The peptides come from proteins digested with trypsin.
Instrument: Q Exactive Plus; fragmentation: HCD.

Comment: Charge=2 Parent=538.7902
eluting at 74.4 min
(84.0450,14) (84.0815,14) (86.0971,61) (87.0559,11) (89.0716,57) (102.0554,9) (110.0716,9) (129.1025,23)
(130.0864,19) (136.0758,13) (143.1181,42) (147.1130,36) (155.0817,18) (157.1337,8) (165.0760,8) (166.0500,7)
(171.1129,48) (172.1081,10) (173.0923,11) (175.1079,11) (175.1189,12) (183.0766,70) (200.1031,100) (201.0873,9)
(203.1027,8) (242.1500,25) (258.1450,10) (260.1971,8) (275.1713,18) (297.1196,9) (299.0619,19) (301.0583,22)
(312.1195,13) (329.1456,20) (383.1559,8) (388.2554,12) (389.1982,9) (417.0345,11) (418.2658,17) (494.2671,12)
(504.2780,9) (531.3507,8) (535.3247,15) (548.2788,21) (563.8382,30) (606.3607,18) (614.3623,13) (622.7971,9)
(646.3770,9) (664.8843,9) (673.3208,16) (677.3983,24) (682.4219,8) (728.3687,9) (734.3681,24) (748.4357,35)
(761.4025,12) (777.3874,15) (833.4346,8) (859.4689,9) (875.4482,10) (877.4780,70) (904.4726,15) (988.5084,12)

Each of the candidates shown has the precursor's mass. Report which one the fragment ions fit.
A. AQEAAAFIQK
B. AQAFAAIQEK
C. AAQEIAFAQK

A - AQEAAAFIQK.

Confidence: 0.99
Ion assignments: imm. E-H2O at 84.0450, imm. K-NH3 at 84.0815, imm. L/I at 86.0971, imm. E at 102.0554, y1-H2O at 129.1025, y1-NH3 at 130.0864, y1 at 147.1130, a2 at 172.1081, EA-CO internal at 173.0923, b2-NH3 at 183.0766, b2 at 200.1031, EA internal at 201.0873, y2-NH3 at 258.1450, y2 at 275.1713, b3-NH3 at 312.1195, b3 at 329.1456, b4-NH3 at 383.1559, y3 at 388.2554, y9-H2O²⁺ at 494.2671, y4 at 535.3247, y5 at 606.3607, y6 at 677.3983, y7 at 748.4357, y8-H2O at 859.4689, y8 at 877.4780, y9-NH3 at 988.5084
Probable second peptide in the scan: VAAVTESLER/2 at m/z 537.79, with b2 at 171.1129, y1 at 175.1189, b3 at 242.1500, y4 at 504.2780, y6 at 734.3681, y7 at 833.4346, y8 at 904.4726